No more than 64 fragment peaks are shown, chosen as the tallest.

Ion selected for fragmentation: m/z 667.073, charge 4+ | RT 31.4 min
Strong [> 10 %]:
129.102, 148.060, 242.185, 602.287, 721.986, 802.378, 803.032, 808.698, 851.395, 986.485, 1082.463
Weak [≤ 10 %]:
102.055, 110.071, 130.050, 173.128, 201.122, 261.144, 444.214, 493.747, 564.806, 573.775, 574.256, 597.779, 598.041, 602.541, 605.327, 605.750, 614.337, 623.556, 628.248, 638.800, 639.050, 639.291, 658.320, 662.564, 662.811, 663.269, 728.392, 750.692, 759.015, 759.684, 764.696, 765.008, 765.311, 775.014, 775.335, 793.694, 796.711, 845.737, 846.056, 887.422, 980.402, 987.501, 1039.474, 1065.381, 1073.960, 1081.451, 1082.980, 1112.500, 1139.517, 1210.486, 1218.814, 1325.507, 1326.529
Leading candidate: IKTVETRDGQVIN(deam)ETSQHHDDLE [99%]
Elemental formula: C110H177N33O44
Calculated monoisotopic mass: 2664.2627 Da
Share of listed intensity explained: 39%
Bonds covered: 13 of 22
Protein match: Vimentin (VIM, P08670)
Order not shown by the fragments: V4-Q10, S16-Q17, H19-D21
Fragment matches:
- y1, 148.060
- y2, 261.144
- y5, 628.248
- y6, 765.311
- y8, 980.402
- y9, 1081.451
- y10, 1210.486
- y10++, 605.750
- y11, 1325.507
- y11++, 663.269
- y20+++, 775.014
- y21+++, 808.698
- y22+++, 851.395
- y22++++, 638.800
- b2, 242.185
- b10++, 564.806
- b11++, 614.337
- b13++, 728.392
- b21+++, 802.378
- y1-H2O, 130.050
- b11-H2O++, 605.327
- p-H2O++++, 662.564
- p-NH3++++, 662.811
- E immonium, 102.055
- H immonium, 110.071
- y22++++ isotope, 639.050

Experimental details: The sample was taken from Homo sapiens. Precursor fragmentation: HCD.